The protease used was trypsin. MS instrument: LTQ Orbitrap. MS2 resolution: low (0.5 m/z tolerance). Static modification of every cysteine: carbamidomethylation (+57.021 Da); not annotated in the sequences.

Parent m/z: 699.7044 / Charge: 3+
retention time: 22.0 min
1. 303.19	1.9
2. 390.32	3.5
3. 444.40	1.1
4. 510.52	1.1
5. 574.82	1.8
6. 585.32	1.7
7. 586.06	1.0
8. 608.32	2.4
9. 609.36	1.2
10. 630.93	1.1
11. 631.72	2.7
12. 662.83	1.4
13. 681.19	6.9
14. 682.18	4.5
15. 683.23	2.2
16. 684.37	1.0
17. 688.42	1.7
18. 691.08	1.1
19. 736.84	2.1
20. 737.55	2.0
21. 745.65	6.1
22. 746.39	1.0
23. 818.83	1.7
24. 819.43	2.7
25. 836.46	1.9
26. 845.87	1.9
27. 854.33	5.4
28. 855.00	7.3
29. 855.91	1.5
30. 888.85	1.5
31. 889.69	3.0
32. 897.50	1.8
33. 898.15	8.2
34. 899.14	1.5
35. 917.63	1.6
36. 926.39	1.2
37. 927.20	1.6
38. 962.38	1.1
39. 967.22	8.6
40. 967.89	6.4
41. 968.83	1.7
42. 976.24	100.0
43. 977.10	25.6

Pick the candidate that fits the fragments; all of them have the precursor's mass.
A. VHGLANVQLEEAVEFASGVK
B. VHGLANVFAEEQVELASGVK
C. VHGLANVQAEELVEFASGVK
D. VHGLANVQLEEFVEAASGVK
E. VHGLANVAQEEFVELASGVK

The answer is VHGLANVQAEELVEFASGVK, option C. b and y ions matched: 16 for A, 10 for B, 18 for C, 10 for D and 11 for E.

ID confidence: firm
Identified fragments:
390.32  y4
608.32  y6
609.36  y6+i
745.65  b14^2
854.33  b16^2
898.15  b17^2
967.22  b19-18^2
976.24  b19^2